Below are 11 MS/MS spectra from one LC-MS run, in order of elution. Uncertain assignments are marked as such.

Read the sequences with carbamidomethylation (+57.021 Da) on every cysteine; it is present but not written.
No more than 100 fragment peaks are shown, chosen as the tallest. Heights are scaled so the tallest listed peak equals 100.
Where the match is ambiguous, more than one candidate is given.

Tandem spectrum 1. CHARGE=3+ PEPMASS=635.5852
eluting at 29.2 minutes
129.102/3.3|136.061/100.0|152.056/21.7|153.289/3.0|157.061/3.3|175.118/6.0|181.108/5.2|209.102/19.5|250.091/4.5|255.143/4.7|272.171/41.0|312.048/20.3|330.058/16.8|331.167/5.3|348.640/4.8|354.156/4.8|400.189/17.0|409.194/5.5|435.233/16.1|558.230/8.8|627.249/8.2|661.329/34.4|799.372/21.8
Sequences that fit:
1. HAYEGSSSGNSS[+79.9663]PEYPR | likely
2. HAYEGSSSGNS[+79.9663]SPEYPR | unlikely
Positional isomers that this scan does not fully resolve.
Neutral mass: 1903.734 Da
Assignments (top candidate): 175.118 (y1), 181.108 (a2), 209.102 (b2), 255.143 (y2-NH3), 272.171 (y2), 331.167 (y5^2+), 354.156 (b3-H2O), 409.194 (y7-H3PO4^2+), 435.233 (y3), 558.230 (b5), 627.249 (b6-H2O), 661.329 (y5)

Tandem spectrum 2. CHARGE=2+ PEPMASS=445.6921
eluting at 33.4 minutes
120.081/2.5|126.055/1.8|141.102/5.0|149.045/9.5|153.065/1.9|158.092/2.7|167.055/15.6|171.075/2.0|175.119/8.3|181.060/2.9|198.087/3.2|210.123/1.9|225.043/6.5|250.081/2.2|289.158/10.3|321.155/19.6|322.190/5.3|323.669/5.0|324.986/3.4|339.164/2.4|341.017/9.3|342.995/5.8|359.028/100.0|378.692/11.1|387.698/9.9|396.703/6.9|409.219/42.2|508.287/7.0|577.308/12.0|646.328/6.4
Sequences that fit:
1. QSS[+79.9663]VSFR | probable
2. QS[+79.9663]SVSFR | unlikely
Positional isomers that this scan does not fully resolve.
Elemental formula: C34H56N11O15P
Theoretical neutral mass: 889.3695 Da
Mass error: +0.2 ppm
Protein: Keratin, type II cytoskeletal 5 (KRT5, P13647)
Neutral mass: 889.370 Da
Assignments (top candidate): 120.081 (imm(F)), 158.092 (y1-NH3), 175.119 (y1), 198.087 (b2-H2O), 289.158 (y5-H3PO4^2+), 322.190 (y2), 396.703 (prec-H3PO4^2+), 409.219 (y3), 508.287 (y4), 577.308 (y5-H3PO4)

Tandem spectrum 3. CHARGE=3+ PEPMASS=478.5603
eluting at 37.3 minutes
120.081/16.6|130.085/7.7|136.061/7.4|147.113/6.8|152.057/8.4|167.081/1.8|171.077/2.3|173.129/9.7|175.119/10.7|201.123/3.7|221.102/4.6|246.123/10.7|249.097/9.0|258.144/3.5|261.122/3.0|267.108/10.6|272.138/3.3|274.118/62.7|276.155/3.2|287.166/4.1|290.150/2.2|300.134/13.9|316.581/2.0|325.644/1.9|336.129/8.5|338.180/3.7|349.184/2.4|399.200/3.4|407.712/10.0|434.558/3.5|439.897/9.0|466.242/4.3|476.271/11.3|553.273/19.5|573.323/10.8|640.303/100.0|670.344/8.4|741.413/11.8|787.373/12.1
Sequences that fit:
1. EHSLQVS[+79.9663]PSLEK | probable
Elemental formula: C58H97N16O24P
Theoretical neutral mass: 1432.6599 Da
Mass error: -0.6 ppm
Protein: Kinesin-like protein KIF20A (KIF20A, O95235)
Neutral mass: 1432.659 Da
Assignments: 130.085 (y1-NH3), 147.113 (y1), 249.097 (b2-H2O), 258.144 (y2-H2O), 267.108 (b2), 276.155 (y2), 287.166 (y5^2+), 336.129 (b3-H2O), 338.180 (internal HSL), 466.242 (internal HSLQ), 476.271 (y4), 573.323 (y5), 741.413 (y7-H3PO4)

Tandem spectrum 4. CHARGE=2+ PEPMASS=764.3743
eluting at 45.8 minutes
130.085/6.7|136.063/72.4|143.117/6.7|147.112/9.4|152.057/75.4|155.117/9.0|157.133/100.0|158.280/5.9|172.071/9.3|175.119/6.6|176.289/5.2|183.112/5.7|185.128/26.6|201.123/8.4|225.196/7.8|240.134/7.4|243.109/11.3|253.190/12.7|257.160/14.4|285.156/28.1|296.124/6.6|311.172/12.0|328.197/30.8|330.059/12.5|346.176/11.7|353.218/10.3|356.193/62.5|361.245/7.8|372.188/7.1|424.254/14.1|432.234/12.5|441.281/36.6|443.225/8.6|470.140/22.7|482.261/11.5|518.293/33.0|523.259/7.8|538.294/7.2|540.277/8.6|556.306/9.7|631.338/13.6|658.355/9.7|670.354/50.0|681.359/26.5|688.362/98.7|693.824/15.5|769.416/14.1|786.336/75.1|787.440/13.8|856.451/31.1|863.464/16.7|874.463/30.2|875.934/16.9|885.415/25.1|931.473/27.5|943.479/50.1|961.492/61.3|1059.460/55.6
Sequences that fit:
1. AIGGGLSSVGGGSS[+79.9663]TIK | possible
2. AIGGGLSSVGGGS[+79.9663]STIK | possible
Positional isomers that this scan does not fully resolve.
Neutral mass: 1526.734 Da
Assignments (top candidate): 130.085 (y1-NH3), 147.112 (y1), 157.133 (a2), 172.071 (internal GGG), 183.112 (internal LS-H2O), 185.128 (b2), 201.123 (internal LS), 285.156 (internal IGGG), 328.197 (a5), 356.193 (b5), 361.245 (y3), 538.294 (b7-H2O), 556.306 (b7), 631.338 (y7-H3PO4), 688.362 (y8-H3PO4), 786.336 (y8), 787.440 (y9-H3PO4), 856.451 (b11), 874.463 (y10-H3PO4), 885.415 (y9), 961.492 (y11-H3PO4), 1059.460 (y11)

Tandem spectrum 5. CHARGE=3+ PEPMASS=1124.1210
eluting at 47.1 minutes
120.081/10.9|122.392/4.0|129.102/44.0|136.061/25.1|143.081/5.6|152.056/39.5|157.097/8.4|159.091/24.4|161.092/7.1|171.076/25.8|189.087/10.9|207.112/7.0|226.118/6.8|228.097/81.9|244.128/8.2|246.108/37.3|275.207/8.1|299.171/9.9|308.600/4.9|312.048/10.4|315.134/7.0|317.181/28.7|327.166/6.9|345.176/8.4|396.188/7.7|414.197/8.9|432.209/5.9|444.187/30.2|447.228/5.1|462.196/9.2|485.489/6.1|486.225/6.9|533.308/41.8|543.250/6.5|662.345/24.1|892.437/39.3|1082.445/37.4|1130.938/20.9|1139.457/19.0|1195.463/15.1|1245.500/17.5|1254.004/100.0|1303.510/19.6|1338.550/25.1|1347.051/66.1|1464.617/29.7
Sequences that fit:
1. STGVSFWTQDSDENEQEQQS[+79.9663]DTEEGSNKK | likely
2. STGVSFWTQDS[+79.9663]DENEQEQQSDTEEGSNKK | unlikely
Positional isomers that this scan does not fully resolve.
Protein: Protein phosphatase 1 regulatory subunit 12A (PPP1R12A, O14974)
Neutral mass: 3369.341 Da
Assignments (top candidate): 120.081 (imm(F)), 129.102 (y1-H2O), 157.097 (internal GV), 159.091 (imm(W)), 161.092 (a2), 171.076 (b2-H2O), 189.087 (b2), 226.118 (internal GVS-H2O), 228.097 (b3-H2O), 244.128 (internal GVS), 246.108 (b3), 275.207 (y2), 317.181 (a4), 327.166 (b4-H2O), 345.176 (b4), 414.197 (b5-H2O), 432.209 (b5), 533.308 (y5), 662.345 (y6), 892.437 (y8), 1082.445 (y19-H3PO4^2+), 1303.510 (y22^2+)

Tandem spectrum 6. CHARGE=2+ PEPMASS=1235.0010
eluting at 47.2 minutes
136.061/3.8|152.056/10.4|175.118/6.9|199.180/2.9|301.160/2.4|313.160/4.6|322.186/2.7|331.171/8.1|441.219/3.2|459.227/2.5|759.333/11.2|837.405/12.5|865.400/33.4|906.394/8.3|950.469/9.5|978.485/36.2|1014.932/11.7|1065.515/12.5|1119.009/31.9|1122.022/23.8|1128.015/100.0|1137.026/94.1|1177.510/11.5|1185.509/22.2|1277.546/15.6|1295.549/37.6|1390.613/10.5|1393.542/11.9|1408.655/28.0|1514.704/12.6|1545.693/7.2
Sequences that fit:
1. LLEGEDAHLSSSQFSS[+79.9663]GSQSS[+79.9663]R | unlikely
2. LLEGEDAHLSSSQFSS[+79.9663]GSQS[+79.9663]SR | unlikely
3. LLEGEDAHLSSSQFSSGS[+79.9663]QSS[+79.9663]R | unlikely
4. LLEGEDAHLSSSQFSSGS[+79.9663]QS[+79.9663]SR | unlikely
Positional isomers that this scan does not fully resolve.
Neutral mass: 2467.987 Da
Assignments (top candidate): 175.118 (y1), 199.180 (a2), 322.186 (internal AHL), 331.171 (y3-H3PO4), 459.227 (y4-H3PO4), 837.405 (a8), 865.400 (b8), 978.485 (b9), 1065.515 (b10), 1393.542 (y13-H3PO4), 1514.704 (b14)

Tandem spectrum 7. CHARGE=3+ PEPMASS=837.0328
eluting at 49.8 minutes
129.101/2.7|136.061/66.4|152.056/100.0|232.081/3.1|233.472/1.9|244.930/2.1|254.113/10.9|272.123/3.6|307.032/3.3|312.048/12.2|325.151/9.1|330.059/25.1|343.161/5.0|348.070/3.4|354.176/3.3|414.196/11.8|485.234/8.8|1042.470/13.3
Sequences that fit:
1. [+42.0106]-AASAAAASAAAASAASGS[+79.9663]PGPGEGSAGGEK | possible
2. [+42.0106]-AASAAAASAAAASAAS[+79.9663]GSPGPGEGSAGGEK | unlikely
3. [+42.0106]-AASAAAASAAAAS[+79.9663]AASGSPGPGEGSAGGEK | unlikely
4. [+42.0106]-AASAAAAS[+79.9663]AAAASAASGSPGPGEGSAGGEK | unlikely
Positional isomers that this scan does not fully resolve.
Neutral mass: 2508.077 Da
Assignments (top candidate): 129.101 (y1-H2O), 254.113 (b3-H2O), 272.123 (b3), 325.151 (b4-H2O), 343.161 (b4), 414.196 (b5), 485.234 (b6), 1042.470 (y12)

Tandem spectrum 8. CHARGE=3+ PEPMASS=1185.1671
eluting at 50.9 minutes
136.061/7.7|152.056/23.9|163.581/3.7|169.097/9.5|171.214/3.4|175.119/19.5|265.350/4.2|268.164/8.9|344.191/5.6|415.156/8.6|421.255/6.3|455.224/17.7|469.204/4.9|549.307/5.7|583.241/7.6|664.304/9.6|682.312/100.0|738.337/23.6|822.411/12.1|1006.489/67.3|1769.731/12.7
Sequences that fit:
1. GGQGDPAVPTQQPADPST[+79.9663]PEQQNS[+79.9663]PSGSEQFVR | possible
2. GGQGDPAVPTQQPADPS[+79.9663]TPEQQNS[+79.9663]PSGSEQFVR | unlikely
3. GGQGDPAVPT[+79.9663]QQPADPSTPEQQNS[+79.9663]PSGSEQFVR | unlikely
Positional isomers that this scan does not fully resolve.
Protein: Zinc finger protein 185 (ZNF185, O15231)
Neutral mass: 3552.479 Da
Assignments (top candidate): 169.097 (internal PA), 175.119 (y1), 268.164 (internal PAV), 415.156 (b5), 421.255 (y3), 455.224 (y8^2+), 549.307 (y4), 583.241 (b7), 664.304 (b8-H2O), 682.312 (b8), 822.411 (y7), 1006.489 (y9), 1769.731 (y15)

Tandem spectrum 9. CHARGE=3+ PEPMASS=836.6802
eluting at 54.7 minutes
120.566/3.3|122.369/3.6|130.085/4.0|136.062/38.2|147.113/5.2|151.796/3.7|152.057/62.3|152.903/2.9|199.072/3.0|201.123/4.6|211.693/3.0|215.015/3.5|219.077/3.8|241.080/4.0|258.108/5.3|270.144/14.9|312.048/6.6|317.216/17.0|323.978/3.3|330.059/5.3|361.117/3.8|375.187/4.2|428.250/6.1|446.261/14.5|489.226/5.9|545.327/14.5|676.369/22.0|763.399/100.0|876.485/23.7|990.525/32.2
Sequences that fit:
1. SSLSNCNSDS[+79.9663]EQENISMVEGLK | possible
2. SSLSNCNS[+79.9663]DSEQENISMVEGLK | possible
Positional isomers that this scan does not fully resolve.
Protein: SHC SH2 domain-binding protein 1 (SHCBP1, Q8NEM2)
Neutral mass: 2507.019 Da
Assignments (top candidate): 130.085 (y1-NH3), 147.113 (y1), 201.123 (internal SL), 219.077 (internal SM), 258.108 (internal EQ), 270.144 (b3-H2O), 317.216 (y3), 375.187 (b4), 428.250 (y4-H2O), 446.261 (y4), 489.226 (b5), 545.327 (y5), 676.369 (y6), 763.399 (y7), 876.485 (y8), 990.525 (y9)

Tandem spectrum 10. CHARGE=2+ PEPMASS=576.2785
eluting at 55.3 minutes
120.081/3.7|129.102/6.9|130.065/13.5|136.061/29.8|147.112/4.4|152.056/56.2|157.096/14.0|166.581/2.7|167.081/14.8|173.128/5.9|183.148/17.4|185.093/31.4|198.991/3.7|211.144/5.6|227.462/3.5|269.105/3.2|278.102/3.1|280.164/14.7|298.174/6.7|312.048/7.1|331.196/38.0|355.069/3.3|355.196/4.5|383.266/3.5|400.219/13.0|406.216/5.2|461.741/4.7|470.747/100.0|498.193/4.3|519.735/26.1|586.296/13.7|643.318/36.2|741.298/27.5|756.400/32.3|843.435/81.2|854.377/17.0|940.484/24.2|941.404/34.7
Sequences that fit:
1. IPSLGWS[+79.9663]PSK | confident
Elemental formula: C50H79N12O17P
Theoretical neutral mass: 1150.5424 Da
Mass error: +0.1 ppm
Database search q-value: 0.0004
Protein: Protein AHNAK2 (AHNAK2, Q8IVF2)
Neutral mass: 1150.542 Da
Assignments: 129.102 (y1-H2O), 147.112 (y1), 157.096 (internal PS-CO), 167.081 (internal PS-H2O), 183.148 (a2), 185.093 (internal PS), 211.144 (b2), 280.164 (b3-H2O), 298.174 (b3), 331.196 (y3), 355.196 (internal PSLG), 400.219 (y4-H3PO4), 470.747 (y9-H3PO4^2+), 498.193 (y4), 519.735 (y9^2+), 586.296 (y5-H3PO4), 643.318 (y6-H3PO4), 741.298 (y6), 756.400 (y7-H3PO4), 843.435 (y8-H3PO4), 854.377 (y7), 940.484 (y9-H3PO4), 941.404 (y8)

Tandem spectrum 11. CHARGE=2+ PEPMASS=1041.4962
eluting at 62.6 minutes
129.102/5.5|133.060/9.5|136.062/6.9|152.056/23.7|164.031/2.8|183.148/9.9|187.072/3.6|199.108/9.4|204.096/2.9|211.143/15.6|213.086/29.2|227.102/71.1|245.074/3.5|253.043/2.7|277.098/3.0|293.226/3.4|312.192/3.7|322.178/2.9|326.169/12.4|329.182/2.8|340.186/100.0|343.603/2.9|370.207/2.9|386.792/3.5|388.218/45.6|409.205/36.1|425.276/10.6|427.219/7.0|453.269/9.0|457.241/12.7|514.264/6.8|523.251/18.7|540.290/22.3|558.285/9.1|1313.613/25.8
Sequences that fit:
1. IPEISIQDMTAQVTS[+79.9663]PSGK | probable
Elemental formula: C85H145N22O34PS
Theoretical neutral mass: 2080.9752 Da
Mass error: +1.3 ppm
Protein: Filamin-A (FLNA, P21333)
Neutral mass: 2080.978 Da
Assignments: 129.102 (y1-H2O), 183.148 (a2), 211.143 (b2), 312.192 (a3), 322.178 (b3-H2O), 329.182 (internal SIQ), 340.186 (b3), 370.207 (y4-H2O), 388.218 (y4), 425.276 (a4), 427.219 (internal PEIS), 453.269 (b4), 457.241 (y5-H3PO4), 558.285 (y6-H3PO4)

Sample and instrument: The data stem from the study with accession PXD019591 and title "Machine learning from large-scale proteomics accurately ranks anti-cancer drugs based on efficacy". The sample material stems from Homo sapiens. Conditions of this sample: material: cancer cell line. The protease here was trypsin. Source instrument: Q Exactive Plus.